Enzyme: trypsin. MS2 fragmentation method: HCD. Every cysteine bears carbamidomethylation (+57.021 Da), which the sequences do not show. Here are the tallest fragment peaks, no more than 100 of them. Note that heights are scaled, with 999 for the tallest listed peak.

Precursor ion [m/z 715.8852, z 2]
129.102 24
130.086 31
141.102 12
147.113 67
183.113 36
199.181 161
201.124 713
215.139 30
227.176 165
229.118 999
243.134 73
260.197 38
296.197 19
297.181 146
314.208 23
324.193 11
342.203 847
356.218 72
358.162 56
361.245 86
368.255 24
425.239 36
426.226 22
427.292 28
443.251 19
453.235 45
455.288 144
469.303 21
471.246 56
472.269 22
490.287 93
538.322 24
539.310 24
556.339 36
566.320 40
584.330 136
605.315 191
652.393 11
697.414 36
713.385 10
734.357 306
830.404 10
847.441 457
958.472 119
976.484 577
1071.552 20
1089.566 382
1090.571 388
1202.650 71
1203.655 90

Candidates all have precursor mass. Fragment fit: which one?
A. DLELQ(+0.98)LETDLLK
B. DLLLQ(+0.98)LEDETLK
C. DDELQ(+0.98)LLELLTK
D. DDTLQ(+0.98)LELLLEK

B

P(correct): 99%
Fragment annotation:
* 129.102 = y_1-H2O
* 130.086 = y_1-NH3
* 147.113 = y_1
* 199.181 = internal LL-CO
* 201.124 = a_2
* 215.139 = internal TL
* 227.176 = internal LL
* 229.118 = b_2
* 243.134 = internal LQ(+0.98)
* 260.197 = y_2
* 314.208 = a_3
* 324.193 = b_3-H2O
* 342.203 = b_3
* 356.218 = internal LLQ(+0.98)
* 358.162 = internal LED
* 361.245 = y_3
* 427.292 = a_4
* 455.288 = b_4
* 469.303 = internal LLLQ(+0.98)
* 490.287 = y_4
* 566.320 = b_5-H2O
* 584.330 = b_5
* 605.315 = y_5
* 697.414 = b_6
* 734.357 = y_6
* 847.441 = y_7
* 958.472 = y_8-H2O
* 976.484 = y_8
* 1071.552 = y_9-H2O
* 1089.566 = y_9
* 1090.571 = y_9 13C
* 1202.650 = y_10
* 1203.655 = y_10 13C